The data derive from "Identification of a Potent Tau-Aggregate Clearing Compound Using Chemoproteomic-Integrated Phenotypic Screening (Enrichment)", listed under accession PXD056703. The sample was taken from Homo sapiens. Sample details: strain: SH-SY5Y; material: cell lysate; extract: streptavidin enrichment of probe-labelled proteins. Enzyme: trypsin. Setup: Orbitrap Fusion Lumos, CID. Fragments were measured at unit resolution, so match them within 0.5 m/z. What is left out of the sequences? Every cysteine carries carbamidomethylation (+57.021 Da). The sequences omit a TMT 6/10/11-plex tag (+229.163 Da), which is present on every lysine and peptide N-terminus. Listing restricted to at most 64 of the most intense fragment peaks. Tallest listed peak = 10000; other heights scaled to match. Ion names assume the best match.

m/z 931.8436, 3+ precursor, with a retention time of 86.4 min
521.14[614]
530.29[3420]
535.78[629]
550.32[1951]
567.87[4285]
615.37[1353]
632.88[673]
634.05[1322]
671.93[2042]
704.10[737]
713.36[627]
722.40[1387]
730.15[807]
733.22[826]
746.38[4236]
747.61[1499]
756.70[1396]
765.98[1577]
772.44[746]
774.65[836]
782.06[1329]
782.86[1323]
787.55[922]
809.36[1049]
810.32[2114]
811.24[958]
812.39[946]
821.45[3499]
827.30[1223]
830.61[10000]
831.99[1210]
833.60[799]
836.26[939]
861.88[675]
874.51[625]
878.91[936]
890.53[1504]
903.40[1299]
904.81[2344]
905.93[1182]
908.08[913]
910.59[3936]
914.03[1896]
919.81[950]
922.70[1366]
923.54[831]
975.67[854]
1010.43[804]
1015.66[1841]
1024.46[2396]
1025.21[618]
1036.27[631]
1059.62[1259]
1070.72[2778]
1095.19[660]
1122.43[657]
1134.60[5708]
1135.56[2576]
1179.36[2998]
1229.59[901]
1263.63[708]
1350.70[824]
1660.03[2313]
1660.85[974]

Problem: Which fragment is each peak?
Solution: 550.32 is y3+; 746.38 is y5+; 833.60 is y6+; 890.53 is y7+; 1134.60 is y9+; 567.87 is y9++; 1263.63 is y10+; 1350.70 is y11+; 1059.62 is b5+; 530.29 is b5++; 1229.59 is b7+; 615.37 is b7++; 671.93 is b8++; 722.40 is b9++; 765.98 is b10++; 1660.03 is b11+; 830.61 is b11++; 878.91 is b12++; 1024.46 is b15++; 1122.43 is b17++; 821.45 is b11-H2O++; 1015.66 is b15-H2O++; 1135.56 is y9+ isotope; 1660.85 is b11+ isotope

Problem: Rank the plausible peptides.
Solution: EKEVDGLLTSEPM[Oxidation]GSPVSSK 99%

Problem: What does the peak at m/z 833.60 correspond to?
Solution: m/z: 833.60 | Ion: y6+ | Description: the last 6 residues (SPVSSK), charge 1+

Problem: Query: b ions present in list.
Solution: b5, b7, b8, b9, b10, b11, b12, b15 and b17.

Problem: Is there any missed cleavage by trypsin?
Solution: 1 altogether: after K2.

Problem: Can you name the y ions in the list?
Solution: y3, y5, y6, y7, y9, y10 and y11.